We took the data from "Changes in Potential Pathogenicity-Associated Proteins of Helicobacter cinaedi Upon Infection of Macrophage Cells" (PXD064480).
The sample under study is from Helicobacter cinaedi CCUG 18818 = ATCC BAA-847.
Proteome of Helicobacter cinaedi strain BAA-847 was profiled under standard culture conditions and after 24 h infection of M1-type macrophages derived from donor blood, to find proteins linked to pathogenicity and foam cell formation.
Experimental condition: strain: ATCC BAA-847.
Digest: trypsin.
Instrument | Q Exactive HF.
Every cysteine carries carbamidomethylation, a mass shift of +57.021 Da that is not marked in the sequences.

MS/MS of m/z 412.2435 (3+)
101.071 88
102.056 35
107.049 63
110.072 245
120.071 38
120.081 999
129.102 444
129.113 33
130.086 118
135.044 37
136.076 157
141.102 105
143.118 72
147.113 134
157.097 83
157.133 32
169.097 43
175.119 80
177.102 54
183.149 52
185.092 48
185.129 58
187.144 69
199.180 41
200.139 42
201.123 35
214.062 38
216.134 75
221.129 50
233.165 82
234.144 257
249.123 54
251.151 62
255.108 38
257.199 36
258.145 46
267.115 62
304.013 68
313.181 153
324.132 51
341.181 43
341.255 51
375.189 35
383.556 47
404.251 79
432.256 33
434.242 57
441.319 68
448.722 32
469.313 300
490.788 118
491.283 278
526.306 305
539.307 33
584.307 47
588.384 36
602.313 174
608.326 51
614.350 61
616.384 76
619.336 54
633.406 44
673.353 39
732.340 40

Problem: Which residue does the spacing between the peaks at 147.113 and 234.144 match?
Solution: A gap of 87.031 fits serine (S), residue mass 87.032.

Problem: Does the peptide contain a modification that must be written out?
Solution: No modifications to list.

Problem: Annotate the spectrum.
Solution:
mz,ion
101.071,immonium Q
120.081,immonium F
129.102,y1-18
130.086,y1-17
147.113,y1
157.133,int(IA-28)
185.129,int(IA)
201.123,int(IS)
216.134,y2-18
234.144,y2
258.145,int(SGI)
341.255,b3
404.251,y4
441.319,a5
469.313,b5
491.283,y5
588.384,a6
602.313,y6-17
616.384,b6
619.336,y6

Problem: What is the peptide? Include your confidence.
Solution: {"KVIAGFQSGISK": 0.99}

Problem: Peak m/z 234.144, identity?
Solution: What appears at m/z 234.144 is y2, namely the last 2 residues (SK), charge 1+.

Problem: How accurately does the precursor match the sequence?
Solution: Error in ppm: +0.4 (calculated m/z 412.2433).

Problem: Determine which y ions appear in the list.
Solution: y1, y2, y4, y5 and y6.